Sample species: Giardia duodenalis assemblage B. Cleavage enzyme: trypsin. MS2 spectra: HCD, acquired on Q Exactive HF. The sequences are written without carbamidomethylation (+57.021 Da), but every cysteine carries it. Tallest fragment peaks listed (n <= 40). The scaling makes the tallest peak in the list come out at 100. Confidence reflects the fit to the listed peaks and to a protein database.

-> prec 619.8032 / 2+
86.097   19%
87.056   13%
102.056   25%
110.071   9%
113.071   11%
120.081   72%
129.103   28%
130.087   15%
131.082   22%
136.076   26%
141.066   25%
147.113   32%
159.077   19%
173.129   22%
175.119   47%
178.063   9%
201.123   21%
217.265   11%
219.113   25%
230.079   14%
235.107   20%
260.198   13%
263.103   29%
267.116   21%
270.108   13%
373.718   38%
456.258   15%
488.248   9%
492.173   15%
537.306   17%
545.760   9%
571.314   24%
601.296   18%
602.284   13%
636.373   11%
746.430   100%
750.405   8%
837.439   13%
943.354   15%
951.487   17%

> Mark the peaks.
147.113  y1
129.103  y1-H2O
136.076  imm. Y
141.066  b2-H2O
102.056  imm. E
131.082  a2
159.077  b2
86.097  imm. L/I
537.306  y4
951.487  y8
130.087  y1-NH3
87.056  imm. N
837.439  y7
270.108  b3-H2O
260.198  y2
636.373  y5
750.405  y6

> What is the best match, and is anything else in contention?
GTENSNVNYIK
Posterior probability: 99%
Other contenders: none

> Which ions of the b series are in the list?
b2.

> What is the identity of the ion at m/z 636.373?
The peak at m/z 636.373 belongs to y5, i.e. the last 5 residues (VNYIK), charge 1+.